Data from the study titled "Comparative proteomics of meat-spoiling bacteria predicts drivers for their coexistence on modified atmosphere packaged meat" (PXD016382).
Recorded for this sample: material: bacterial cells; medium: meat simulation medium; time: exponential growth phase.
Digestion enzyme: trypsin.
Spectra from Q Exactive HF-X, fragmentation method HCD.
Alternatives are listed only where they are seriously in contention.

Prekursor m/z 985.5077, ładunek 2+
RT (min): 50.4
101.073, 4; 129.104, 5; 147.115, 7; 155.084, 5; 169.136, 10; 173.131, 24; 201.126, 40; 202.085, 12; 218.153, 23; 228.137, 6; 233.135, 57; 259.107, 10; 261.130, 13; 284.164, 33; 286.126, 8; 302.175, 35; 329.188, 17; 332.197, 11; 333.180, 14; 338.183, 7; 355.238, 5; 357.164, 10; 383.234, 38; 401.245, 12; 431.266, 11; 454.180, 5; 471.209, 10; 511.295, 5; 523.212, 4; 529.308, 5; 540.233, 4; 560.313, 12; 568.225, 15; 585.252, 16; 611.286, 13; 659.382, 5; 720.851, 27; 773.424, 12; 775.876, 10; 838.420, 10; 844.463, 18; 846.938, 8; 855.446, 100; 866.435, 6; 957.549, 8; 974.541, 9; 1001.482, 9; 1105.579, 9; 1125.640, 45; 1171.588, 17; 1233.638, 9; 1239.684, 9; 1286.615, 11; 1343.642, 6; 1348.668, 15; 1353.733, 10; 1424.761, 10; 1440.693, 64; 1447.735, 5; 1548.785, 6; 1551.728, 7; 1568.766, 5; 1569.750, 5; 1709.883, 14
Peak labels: 129.10 (y1-H2O+), 147.12 (y1+), 155.08 (internal PG), 201.13 (y2-NH3+), 218.15 (y2+), 228.14 (internal NI), 233.14 (a2+), 261.13 (b2+), 286.13 (internal PGM), 333.18 (y3+), 357.16 (internal PGMA), 471.21 (internal PGMAN), 560.31 (y5+), 585.25 (internal PGMANN), 659.38 (y6+), 773.42 (y7+), 844.46 (y8+), 846.94 (y17-NH3++), 855.45 (y17++), 957.55 (y9+), 1125.64 (y11+), 1239.68 (y12+), 1353.73 (y13+), 1424.76 (y14+), 1709.88 (y17+)
Best match: M[Oxidation]IPGMANNPALANVNIDAK 99%
Mods: oxidation on M1
Molecular formula: C83H140N24O27S2
Calculated monoisotopic mass: 1968.9761 Da
Error: +12.5 ppm
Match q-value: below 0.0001
Observed mass: 1969.001 Da
Residues the ladder does not order: M1-I2, P3-M5, P9-A10, N15-I16